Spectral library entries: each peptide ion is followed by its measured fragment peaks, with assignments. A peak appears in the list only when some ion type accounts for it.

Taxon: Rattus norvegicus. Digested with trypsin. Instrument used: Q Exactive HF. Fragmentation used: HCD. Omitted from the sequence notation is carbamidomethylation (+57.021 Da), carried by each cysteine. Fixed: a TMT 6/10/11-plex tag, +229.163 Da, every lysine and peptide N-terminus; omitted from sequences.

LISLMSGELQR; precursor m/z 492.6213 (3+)
1. 102.056|13 (Imm-E)
2. 104.053|88 (Imm-M)
3. 175.119|47 (y1)
4. 230.170|23 (tag ion)
5. 274.103|9 (internal SGE)
6. 286.151|10 (y2-NH3)
7. 303.178|11 (y2)
8. 343.255|16 (b1)
9. 416.263|29 (y3)
10. 456.339|20 (b2)
11. 525.361|37 (b3-H2O)
12. 543.372|84 (b3)
13. 545.300|12 (y4)
14. 602.327|48 (y5)
15. 628.463|15 (a4)
16. 638.446|22 (b4-H2O)
17. 656.456|81 (b4)
18. 689.359|100 (y6)
19. 787.496|13 (b5)
20. 802.387|10 (y7-H2O)
21. 820.399|23 (y7)
Match confidence: 0.99

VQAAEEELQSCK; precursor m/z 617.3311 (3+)
1. 101.072|13 (Imm-Q)
2. 102.055|48 (Imm-E)
3. 230.171|55 (tag ion)
4. 241.083|15 (internal EE-H2O)
5. 259.093|25 (internal EE)
6. 367.197|15 (y4-H2O 2+)
7. 376.276|84 (y1)
8. 457.299|10 (b2)
9. 528.336|26 (b3)
10. 536.307|50 (y2)
11. 599.376|43 (b4)
12. 623.339|100 (y3)
13. 728.415|52 (b5)
14. 733.388|11 (y4-H2O)
15. 734.371|24 (y4-NH3)
16. 751.399|41 (y4)
17. 857.456|48 (b6)
18. 864.482|10 (y5)
19. 958.506|9 (a7)
20. 986.501|84 (b7)
21. 1099.595|14 (b8)
Match confidence: 0.99

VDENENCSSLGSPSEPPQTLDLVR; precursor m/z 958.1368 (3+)
1. 167.082|8 (internal SP-H2O)
2. 175.119|15 (y1)
3. 185.093|9 (internal SP)
4. 230.171|9 (tag ion)
5. 296.125|15 (internal PSE-H2O)
6. 314.135|12 (internal PSE)
7. 387.272|15 (y3)
8. 444.267|8 (b2)
9. 471.276|11 (y8 2+)
10. 502.300|13 (y4)
11. 519.801|78 (y9 2+)
12. 676.366|12 (y12 2+)
13. 687.353|10 (b4)
14. 716.437|9 (y6)
15. 816.394|21 (b5)
16. 930.436|23 (b6)
17. 941.546|17 (y8)
18. 1038.596|100 (y9)
19. 1090.472|12 (b7)
20. 1167.639|7 (y10)
21. 1177.501|11 (b8)
22. 1246.521|19 (b9-H2O)
23. 1254.666|8 (y11)
24. 1264.536|15 (b9)
25. 1351.725|53 (y12)
26. 1377.615|12 (b10)
27. 1434.644|10 (b11)
28. 1495.778|21 (y14)
29. 1521.669|18 (b12)
Match confidence: 0.99